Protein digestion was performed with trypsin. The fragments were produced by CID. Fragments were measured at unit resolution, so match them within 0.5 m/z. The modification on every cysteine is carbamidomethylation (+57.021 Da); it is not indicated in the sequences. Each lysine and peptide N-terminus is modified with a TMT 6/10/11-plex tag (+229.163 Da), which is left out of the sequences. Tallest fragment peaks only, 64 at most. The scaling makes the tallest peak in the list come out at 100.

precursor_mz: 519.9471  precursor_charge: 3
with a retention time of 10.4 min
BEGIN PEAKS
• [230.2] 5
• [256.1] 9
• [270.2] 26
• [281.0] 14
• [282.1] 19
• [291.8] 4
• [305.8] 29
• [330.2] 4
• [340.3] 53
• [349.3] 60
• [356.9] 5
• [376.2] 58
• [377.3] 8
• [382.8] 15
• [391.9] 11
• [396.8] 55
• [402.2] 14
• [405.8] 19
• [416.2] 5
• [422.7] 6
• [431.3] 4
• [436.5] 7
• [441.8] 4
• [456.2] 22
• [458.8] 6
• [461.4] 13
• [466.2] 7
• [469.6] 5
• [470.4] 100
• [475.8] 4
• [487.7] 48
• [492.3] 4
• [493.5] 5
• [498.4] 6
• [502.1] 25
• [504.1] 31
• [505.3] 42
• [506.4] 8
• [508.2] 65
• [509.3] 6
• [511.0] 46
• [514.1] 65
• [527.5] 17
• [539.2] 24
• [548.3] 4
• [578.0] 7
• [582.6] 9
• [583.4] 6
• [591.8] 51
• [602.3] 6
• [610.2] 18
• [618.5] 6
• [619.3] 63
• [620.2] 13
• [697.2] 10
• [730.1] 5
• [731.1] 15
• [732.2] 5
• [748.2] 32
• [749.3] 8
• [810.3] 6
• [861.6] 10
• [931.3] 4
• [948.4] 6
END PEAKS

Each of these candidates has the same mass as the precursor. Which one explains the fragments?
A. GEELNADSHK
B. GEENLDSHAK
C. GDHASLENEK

GDHASLENEK, option C.

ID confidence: 0.99
Peaks accounted for: y1 (376.2) | y2 (505.3) | y3 (619.3) | y4 (748.2) | y5++ (431.3) | y6 (948.4) | b2 (402.2) | b3 (539.2) | b3++ (270.2) | b4 (610.2) | b4++ (305.8) | b5 (697.2) | b5++ (349.3) | b6 (810.3) | b6++ (405.8) | b7++ (470.4) | b8++ (527.5) | b9++ (591.8) | y3-NH3 (602.3) | b5-H2O++ (340.3) | b6-H2O++ (396.8) | b7-H2O++ (461.4) | p-H2O+++ (514.1) | y1 isotope (377.3) | y2 isotope (506.4) | y3 isotope (620.2) | y4 isotope (749.3)